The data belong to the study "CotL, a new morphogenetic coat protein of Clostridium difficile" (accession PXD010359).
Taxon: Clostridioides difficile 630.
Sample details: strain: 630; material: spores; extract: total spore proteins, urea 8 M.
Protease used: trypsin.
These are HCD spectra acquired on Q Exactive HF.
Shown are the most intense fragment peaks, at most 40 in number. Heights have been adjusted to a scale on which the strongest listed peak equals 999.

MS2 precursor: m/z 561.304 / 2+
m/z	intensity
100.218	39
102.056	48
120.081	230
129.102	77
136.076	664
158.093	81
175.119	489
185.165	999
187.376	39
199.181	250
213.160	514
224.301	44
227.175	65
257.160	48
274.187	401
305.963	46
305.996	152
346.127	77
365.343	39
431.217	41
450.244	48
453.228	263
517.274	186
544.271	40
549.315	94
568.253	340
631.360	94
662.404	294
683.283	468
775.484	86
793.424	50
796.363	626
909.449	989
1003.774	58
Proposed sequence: VIIIDDFMR (0.99)
Molecular formula: C51H84N12O14S; Matched intensity: 67%; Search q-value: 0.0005
Assigned peaks: 175.119: y1, 453.228: y3, 568.253: y4, 683.283: y5, 796.363: y6, 909.449: y7, 213.160: b2, 158.093: y1-NH3, 185.165: a2, 199.181: int II-CO, 227.175: int II, 120.081: immonium F